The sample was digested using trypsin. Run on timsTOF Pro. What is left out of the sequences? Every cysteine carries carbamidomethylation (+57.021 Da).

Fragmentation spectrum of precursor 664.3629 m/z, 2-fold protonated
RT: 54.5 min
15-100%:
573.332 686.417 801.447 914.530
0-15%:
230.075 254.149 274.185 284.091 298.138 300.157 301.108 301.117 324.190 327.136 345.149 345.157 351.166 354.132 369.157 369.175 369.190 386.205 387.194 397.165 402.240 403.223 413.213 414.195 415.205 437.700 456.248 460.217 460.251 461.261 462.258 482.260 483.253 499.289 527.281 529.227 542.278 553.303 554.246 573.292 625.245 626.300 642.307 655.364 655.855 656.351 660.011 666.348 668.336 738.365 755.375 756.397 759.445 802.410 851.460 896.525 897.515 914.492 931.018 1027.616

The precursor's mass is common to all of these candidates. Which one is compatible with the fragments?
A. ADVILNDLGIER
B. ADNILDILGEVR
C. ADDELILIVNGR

Selected: B, ADNILDILGEVR. Ion types: b and y; matched: 0 for A, 12 for B and 0 for C.

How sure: 0.99
Fragment matches:
int DN 230.075
y2 274.185
b3-NH3 284.091
int LGE 300.157
b3 301.117
y3-NH3 386.205
b4-NH3 397.165
y3 403.223
b4 414.195
y4 460.251
a5 499.289
b5 527.281
y5 573.332
b6 642.307
prec-H2O^2 655.364
prec-NH3^2 655.855
prec-NH3^2 13C 656.351
y6 686.417
b7-NH3 738.365
y7 801.447
b8-NH3 851.460
y8-H2O 896.525
y8-NH3 897.515
y8 914.530
y9 1027.616